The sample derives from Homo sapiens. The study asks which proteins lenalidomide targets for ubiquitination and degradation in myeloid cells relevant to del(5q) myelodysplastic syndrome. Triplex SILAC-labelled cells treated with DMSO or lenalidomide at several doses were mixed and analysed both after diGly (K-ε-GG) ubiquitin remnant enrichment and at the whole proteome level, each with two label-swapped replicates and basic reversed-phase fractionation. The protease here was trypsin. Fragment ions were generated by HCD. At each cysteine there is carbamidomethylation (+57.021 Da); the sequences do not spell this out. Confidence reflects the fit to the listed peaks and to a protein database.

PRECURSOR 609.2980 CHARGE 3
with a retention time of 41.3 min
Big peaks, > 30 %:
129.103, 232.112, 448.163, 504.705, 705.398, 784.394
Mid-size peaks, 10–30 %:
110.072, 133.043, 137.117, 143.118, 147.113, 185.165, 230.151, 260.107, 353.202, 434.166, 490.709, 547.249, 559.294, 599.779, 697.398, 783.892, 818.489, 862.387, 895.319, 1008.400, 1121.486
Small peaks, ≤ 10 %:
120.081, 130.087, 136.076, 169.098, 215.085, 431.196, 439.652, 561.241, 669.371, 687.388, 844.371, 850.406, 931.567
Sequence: CVDDHMHLIPTMTKK
Confidence: 90%
Formula: C77H128N22O23S3
Calculated mass: 1824.8685 Da
Mass error: +2.0 ppm
From protein: Protein FAM136A (FAM136A, Q96C01)
Order not fixed by the main ion series: C1-V2, D3-H7, P10-K14
Marked peaks: [(110.072, "imm. H"), (129.103, "y1-H2O"), (130.087, "y1-NH3"), (133.043, "a1"), (147.113, "y1"), (230.151, "int. TK"), (232.112, "a2"), (260.107, "b2"), (353.202, "y6^2+"), (431.196, "int. PTMT"), (448.163, "b7^2+"), (504.705, "b8^2+"), (559.294, "int. PTMTK"), (687.388, "y6-H2O"), (705.398, "y6"), (783.892, "y13^2+"), (784.394, "y13^2+ M+1"), (818.489, "y7"), (895.319, "b7"), (931.567, "y8"), (1008.400, "b8"), (1121.486, "b9")]